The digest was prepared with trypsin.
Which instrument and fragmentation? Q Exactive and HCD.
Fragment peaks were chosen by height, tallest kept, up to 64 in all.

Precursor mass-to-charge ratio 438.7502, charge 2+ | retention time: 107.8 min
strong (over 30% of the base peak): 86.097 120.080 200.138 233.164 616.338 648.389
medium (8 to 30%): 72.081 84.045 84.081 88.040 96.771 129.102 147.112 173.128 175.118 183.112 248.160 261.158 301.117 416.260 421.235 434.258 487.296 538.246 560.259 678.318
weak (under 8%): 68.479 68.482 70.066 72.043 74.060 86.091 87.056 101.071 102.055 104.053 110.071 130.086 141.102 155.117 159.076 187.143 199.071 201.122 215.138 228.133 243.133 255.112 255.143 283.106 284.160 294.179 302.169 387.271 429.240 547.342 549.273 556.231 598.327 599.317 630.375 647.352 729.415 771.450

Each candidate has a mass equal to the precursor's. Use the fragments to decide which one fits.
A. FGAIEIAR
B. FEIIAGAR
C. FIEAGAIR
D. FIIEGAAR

C
A count of matched b and y ions gives 2 for A, 3 for B, 6 for C and 4 for D.

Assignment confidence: 0.99
Fragment matches: 84.045: immonium E-H2O, 86.097: immonium L/I, 102.055: immonium E, 120.080: immonium F, 175.118: y1+, 215.138: IE-CO internal, 233.164: a2+, 243.133: IE internal, 261.158: b2+, 416.260: y4+, 487.296: y5+, 598.327: y6-H2O+, 599.317: y6-NH3+, 616.338: y6+, 729.415: y7+